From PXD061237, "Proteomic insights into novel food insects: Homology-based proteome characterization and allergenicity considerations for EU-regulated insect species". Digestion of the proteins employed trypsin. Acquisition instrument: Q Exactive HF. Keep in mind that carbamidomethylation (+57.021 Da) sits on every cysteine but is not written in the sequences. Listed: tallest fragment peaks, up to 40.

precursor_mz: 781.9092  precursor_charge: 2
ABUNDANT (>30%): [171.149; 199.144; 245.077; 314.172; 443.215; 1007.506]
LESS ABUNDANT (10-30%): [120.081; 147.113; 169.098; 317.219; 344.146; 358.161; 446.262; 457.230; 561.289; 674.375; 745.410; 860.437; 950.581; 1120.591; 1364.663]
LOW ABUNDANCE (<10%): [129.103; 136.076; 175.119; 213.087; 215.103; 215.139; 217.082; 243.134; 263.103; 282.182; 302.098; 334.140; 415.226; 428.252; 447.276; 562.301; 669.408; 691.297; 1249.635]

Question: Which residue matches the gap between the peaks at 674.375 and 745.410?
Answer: The gap equals 71.035 and corresponds to alanine (A), which has a residue mass of 71.037.

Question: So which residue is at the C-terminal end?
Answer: The residue is lysine (K).

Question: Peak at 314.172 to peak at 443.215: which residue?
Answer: For a gap of 129.043, the match is glutamate (E), with residue mass 129.043.

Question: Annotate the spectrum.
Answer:
y1+	147.113
y3+	317.219
y4+	446.262
y5+	561.289
y6+	674.375
y7+	745.410
y8+	860.437
y9+	1007.506
y10+	1120.591
y11+	1249.635
y12+	1364.663
b2+	199.144
b3+	314.172
b4+	443.215
y1-H2O+	129.103
y4-H2O+	428.252
a2+	171.149
internal-VD	215.103
internal-EI-CO	215.139
internal-DE-CO	217.082
internal-EI	243.134
internal-DE	245.077
internal-FD	263.103
internal-DEG	302.098
internal-FDA	334.140
internal-VDE	344.146
internal-DEI	358.161
internal-VDEI	457.230
F immonium	120.081

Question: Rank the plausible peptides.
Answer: VVDEIFDAIDEGLK - near certain

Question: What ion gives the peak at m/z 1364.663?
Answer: m/z 1364.663 = y12+; the last 12 residues (DEIFDAIDEGLK), charge 1+.